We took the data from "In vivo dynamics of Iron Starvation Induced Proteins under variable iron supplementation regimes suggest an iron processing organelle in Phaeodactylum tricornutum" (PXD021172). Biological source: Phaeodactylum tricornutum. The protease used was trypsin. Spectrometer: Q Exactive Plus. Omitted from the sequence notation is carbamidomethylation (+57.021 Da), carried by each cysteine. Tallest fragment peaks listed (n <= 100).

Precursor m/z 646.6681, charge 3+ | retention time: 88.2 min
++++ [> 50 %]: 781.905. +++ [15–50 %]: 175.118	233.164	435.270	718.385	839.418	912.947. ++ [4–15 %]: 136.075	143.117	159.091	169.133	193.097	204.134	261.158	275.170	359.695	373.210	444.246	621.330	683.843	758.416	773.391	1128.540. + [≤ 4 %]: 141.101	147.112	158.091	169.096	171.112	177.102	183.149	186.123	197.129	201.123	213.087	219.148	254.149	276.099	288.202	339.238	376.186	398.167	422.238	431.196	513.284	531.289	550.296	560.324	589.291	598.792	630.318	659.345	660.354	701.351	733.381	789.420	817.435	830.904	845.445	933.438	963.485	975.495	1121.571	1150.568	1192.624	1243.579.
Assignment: not identified
Precursor neutral mass: 1936.982 Da